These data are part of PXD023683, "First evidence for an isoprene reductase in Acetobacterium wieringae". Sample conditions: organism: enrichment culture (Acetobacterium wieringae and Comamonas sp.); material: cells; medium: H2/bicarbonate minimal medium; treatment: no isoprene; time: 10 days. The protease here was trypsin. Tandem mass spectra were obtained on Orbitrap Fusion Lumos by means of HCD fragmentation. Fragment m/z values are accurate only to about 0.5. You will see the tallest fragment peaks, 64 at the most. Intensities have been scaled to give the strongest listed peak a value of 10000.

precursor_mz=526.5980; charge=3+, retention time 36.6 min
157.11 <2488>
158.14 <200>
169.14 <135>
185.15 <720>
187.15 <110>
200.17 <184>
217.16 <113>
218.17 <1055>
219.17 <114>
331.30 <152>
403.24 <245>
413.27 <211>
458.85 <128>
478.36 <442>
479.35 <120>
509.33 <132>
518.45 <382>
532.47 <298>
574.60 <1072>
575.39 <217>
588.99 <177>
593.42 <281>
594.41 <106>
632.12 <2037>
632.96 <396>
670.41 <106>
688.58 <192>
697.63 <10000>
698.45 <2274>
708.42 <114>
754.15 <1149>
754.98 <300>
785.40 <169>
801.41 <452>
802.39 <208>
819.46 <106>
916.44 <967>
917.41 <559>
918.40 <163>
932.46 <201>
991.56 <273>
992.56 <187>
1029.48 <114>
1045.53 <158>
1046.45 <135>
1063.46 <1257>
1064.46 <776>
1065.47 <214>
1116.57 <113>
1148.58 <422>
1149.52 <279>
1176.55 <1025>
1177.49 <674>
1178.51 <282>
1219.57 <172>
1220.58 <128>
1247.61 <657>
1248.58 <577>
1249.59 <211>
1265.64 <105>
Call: ALMDRPWDDFIAK (almost certain, 99%)
Modifications: none; Chemical formula: C72H108N18O20S; Monoisotopic mass: 1576.7708 Da; Error: +0.9 ppm; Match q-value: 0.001; Precursor neutral mass: 1576.772 Da; Residues the ladder does not order: P6-W7, A12-K13
Peak annotations:
m/z 697.63: y11^2+
m/z 157.11: a2
m/z 632.12: y10^2+
m/z 754.15: y12^2+
m/z 574.60: y9^2+
m/z 218.17: y2
m/z 185.15: b2
m/z 1247.61: b10
m/z 1248.58: b10 isotope
m/z 478.36: y4
m/z 593.42: y5
m/z 991.56: y8
m/z 403.24: a4
m/z 413.27: b4-H2O
m/z 992.56: y8 isotope
m/z 479.35: y4 isotope
m/z 708.42: y6
m/z 594.41: y5 isotope